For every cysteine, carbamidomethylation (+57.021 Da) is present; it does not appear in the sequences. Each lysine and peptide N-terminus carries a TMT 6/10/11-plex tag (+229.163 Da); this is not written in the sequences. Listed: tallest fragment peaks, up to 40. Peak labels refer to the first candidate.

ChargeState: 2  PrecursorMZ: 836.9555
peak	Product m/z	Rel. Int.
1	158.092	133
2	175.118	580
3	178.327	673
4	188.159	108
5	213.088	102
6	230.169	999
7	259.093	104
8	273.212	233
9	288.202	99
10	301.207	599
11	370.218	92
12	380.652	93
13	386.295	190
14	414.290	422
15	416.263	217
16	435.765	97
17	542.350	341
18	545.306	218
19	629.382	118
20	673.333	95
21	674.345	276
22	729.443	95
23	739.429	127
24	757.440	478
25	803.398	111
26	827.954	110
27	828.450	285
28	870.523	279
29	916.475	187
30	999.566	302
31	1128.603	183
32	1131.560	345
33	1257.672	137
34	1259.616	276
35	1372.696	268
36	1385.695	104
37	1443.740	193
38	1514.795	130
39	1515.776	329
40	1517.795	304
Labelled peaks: 158.092 (y1-NH3+), 175.118 (y1+), 230.169 (intact tag), 259.093 (int(EE)), 273.212 (a1+), 288.202 (y2+), 301.207 (b1+), 386.295 (a2+), 414.290 (b2+), 416.263 (y3+), 542.350 (b3+), 545.306 (y4+), 629.382 (b4+), 674.345 (y5+), 729.443 (a5+), 739.429 (b5-H2O+), 757.440 (b5+), 803.398 (y6+), 827.954 (precursor-H2O++), 828.450 (precursor-NH3++), 870.523 (b6+), 916.475 (y7+), 999.566 (b7+), 1128.603 (b8+), 1131.560 (y9+), 1259.616 (y10+), 1372.696 (y11+), 1385.695 (b10+)
Suggested sequence: ALQSQLEEEQLR (prob. 99%)
Modified residues: only the fixed ones; Monoisotopic mass: 1671.8995 Da; Precursor mass error: -1.8 ppm; Matched intensity: 77%; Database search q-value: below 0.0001; Protein match: Pericentrin (PCNT, O95613); Location: 2664-2675; Measured neutral mass: 1671.896 Da; Residues the ladder does not order: none

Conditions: Sample: Homo sapiens. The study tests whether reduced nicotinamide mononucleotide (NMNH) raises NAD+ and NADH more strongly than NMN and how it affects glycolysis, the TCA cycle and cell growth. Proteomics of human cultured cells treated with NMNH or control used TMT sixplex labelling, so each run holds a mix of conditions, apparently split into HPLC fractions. The sample: material: cultured cells. Digestion of the proteins employed trypsin. Fragmentation: HCD; instrument: Orbitrap Fusion Lumos.